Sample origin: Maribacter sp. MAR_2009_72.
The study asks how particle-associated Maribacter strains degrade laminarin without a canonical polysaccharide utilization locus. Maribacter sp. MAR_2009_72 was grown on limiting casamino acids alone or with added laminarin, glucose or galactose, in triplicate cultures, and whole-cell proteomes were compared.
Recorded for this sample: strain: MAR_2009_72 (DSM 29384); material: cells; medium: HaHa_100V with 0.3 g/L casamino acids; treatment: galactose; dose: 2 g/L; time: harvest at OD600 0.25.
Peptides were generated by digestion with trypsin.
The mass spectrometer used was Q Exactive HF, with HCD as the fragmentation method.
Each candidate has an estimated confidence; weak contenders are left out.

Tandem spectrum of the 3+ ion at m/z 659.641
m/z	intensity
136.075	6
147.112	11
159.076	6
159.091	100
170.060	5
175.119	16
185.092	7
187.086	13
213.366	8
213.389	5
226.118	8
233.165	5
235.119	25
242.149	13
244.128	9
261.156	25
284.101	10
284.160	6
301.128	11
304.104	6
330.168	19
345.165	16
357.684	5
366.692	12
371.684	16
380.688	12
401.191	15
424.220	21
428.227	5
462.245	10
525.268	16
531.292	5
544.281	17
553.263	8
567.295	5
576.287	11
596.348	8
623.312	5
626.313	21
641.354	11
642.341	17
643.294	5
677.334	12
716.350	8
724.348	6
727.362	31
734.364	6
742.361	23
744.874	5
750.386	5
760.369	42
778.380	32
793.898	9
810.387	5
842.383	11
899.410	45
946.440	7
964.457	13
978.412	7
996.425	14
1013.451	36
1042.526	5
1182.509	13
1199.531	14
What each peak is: 147.112 [y1], 261.156 [y2], 424.220 [y3], 525.268 [y4], 626.313 [y5], 727.362 [y6], 842.383 [y7], 899.410 [y8], 1013.451 [y9], 1199.531 [y10], 235.119 [b2], 462.245 [b4], 576.287 [b5], 677.334 [b6], 778.380 [b7], 964.457 [b8], 244.128 [y2-NH3], 996.425 [y9-NH3], 1182.509 [y10-NH3], 345.165 [b3-H2O], 330.168 [b6-H2O^2], 760.369 [b7-H2O], 380.688 [b7-H2O^2], 946.440 [b8-H2O], 750.386 [a7], 226.118 [int PQ], 301.128 [int WN], 136.075 [imm. Y], 159.091 [imm. W]
Best candidate: HPQVNTTWNGDTTTYNK
Confidence in the match: 0.99
Also possible: none
Modifications: none
Molecular formula: C85H125N25O30
Cleavages seen: 14 of 16
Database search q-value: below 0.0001